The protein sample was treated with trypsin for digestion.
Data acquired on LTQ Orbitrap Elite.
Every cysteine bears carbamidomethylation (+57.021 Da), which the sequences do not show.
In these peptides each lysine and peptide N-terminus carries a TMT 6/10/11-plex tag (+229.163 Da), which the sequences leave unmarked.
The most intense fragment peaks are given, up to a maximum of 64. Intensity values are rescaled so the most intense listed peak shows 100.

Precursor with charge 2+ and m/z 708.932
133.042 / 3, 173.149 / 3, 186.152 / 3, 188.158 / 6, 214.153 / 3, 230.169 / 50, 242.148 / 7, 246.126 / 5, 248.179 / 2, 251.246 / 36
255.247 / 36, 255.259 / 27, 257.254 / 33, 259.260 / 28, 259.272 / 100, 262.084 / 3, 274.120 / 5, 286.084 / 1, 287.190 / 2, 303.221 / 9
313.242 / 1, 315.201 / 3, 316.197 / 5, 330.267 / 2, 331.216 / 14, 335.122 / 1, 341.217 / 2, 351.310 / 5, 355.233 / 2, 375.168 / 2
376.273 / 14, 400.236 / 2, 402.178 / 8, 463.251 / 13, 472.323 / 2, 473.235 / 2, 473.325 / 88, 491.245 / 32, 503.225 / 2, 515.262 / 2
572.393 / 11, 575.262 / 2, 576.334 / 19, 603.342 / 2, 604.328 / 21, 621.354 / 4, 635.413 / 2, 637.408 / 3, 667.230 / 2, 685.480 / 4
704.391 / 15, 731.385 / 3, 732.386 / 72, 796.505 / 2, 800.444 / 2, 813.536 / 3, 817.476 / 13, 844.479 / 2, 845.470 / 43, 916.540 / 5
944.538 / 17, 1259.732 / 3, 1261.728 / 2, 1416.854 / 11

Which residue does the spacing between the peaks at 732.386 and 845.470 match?
The interval measures 113.084 and matches leucine or isoleucine (L/I), residue mass 113.084.

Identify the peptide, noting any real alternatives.
TCIQLVPK
Est. probability: 99%

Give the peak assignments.
imm C(cam) 133.04, internal IQ-28 214.15, cleaved tag 230.17, internal IQ 242.15, internal CI-28 246.13, internal CI 274.12, a1 303.22, b1 331.22, internal QLV 341.22, internal IQL 355.23, y1 376.27, internal CIQ 402.18, a2 463.25, b2-18 473.24, y2 473.33, b2 491.25, internal CIQL 515.26, y3 572.39, a3 576.33, b3 604.33, y4 685.48, a4 704.39, b4 732.39, y5-17 796.51, y5 813.54, a5 817.48, b5 845.47, a6 916.54, b6 944.54, prec 1416.85

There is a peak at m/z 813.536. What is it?
The peak at m/z 813.536 comes from y5, that is, the last 5 residues (QLVPK), charge 1+.